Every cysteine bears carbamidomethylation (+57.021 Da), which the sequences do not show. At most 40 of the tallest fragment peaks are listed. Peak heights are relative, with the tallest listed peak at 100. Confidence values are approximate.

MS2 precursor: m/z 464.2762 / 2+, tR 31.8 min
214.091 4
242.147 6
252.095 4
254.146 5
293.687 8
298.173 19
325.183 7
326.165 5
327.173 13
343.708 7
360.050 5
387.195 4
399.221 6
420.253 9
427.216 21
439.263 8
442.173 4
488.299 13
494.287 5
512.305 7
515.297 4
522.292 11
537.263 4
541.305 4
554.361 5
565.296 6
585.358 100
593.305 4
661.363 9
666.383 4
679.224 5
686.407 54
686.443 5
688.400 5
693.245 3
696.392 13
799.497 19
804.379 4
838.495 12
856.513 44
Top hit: AGLTPDIIK
Probability correct: 0.75
Close rivals: AGLTPDILK (confidence 0.25)
The I/L forms fit the peaks equally well.
Peak annotations (top candidate): 585.358 (y5), 686.407 (y6), 856.513 (y8), 427.216 (internal LTPD), 799.497 (y7), 488.299 (y4), 838.495 (y8-H2O), 420.253 (y8-NH3(2+)), 343.708 (y6(2+)), 325.183 (b4-H2O), 242.147 (b3), 537.263 (b6-H2O)

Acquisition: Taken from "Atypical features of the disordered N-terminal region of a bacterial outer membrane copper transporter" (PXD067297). In terms of species, the sample is from Caulobacter vibrioides NA1000. Sample details: strain: NA1000; medium: PYE. Peptides were generated by digestion with trypsin. Recorded on timsTOF Pro.